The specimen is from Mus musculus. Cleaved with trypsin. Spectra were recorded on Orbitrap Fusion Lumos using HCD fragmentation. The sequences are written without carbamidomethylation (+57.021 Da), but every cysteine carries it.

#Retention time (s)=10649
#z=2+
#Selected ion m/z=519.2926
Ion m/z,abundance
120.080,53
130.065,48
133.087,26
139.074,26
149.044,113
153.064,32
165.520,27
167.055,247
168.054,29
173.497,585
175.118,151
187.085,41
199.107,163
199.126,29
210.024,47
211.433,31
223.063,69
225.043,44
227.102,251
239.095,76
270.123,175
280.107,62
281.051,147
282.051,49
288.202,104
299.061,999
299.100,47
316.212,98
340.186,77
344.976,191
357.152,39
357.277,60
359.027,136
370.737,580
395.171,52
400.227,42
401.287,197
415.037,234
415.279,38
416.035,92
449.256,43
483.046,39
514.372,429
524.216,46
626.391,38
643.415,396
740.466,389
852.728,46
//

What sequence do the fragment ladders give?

The neutral mass calculated from the precursor m/z 519.2926 and charge 2+ is 1036.571 Da.

The y series is read from the C-terminus and starts from water plus a proton (19.018):
y1 175.118: +156.100 = R
y2 288.202: +113.084 = L/I
y3 401.287: +113.085 = L/I
y4 514.372: +113.085 = L/I
y5 643.415: +129.043 = E
y6 740.466: +97.051 = P
From the last y ion to the whole peptide (MH+): 297.11 = an unresolved gap

b ions read from the N-terminal end; the starting point is a proton (1.007):
b? 395.171: +394.164 = an unresolved gap
b? 524.216: +129.045 = E

The steps fix {297.11}PELLLR, where a mass stands for residues that they leave open. L = Leu or Ile.

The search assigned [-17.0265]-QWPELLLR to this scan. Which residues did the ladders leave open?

The gap of 297.11 is [-17.0265]-QW, calculated 297.111.
Whole peptide: calculated 1036.571 Da, measured 1036.571.

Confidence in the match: high, 99%
Annotation: y6 2+ (370.74), y4 (514.37), y5 (643.42), y6 (740.47), y3 (401.29), a2 (270.12), y1 (175.12), y2 (288.20), internal PEL (340.19), b2-H2O (280.11), b3 (395.17), b4 (524.22), y5-NH3 (626.39)